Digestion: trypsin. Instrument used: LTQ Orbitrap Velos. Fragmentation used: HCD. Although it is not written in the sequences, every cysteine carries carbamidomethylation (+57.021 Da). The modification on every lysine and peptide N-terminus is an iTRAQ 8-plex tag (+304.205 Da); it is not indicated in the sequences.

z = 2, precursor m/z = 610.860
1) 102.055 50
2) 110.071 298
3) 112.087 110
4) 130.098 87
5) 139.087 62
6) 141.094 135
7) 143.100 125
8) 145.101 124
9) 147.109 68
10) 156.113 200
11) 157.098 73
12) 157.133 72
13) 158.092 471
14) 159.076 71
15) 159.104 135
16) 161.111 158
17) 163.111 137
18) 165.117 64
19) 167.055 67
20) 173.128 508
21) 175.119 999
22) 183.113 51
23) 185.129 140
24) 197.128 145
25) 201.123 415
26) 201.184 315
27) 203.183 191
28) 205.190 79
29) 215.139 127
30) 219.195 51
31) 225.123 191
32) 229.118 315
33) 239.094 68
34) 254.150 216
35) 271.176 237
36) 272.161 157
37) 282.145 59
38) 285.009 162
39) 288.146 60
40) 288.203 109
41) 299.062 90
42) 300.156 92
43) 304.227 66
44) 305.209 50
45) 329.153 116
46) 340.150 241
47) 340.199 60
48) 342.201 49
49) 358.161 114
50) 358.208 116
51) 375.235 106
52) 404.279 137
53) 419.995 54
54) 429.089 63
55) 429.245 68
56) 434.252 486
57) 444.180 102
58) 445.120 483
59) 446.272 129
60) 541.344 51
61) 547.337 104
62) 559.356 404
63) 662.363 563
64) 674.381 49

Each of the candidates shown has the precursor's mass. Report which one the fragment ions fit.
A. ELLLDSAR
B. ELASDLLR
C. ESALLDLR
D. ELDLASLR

Result: D, ELDLASLR. Matched b and y ion counts: 4 for A, 5 for B, 3 for C and 9 for D.

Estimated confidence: confident, 99%
Fragment annotation: 175.12 y1; 288.20 y2; 375.24 y3; 446.27 y4; 559.36 y5; 674.38 y6; 434.25 b1; 547.34 b2; 662.36 b3; 158.09 y1-17; 271.18 y2-17; 358.21 y3-17; 429.25 y4-17; 541.34 y5-18; 254.15 internal LAS-18; 272.16 internal LAS; 300.16 internal DLA; 342.20 internal LDL; 102.06 imm(E); 112.09 imm(R-17); 305.21 whole tag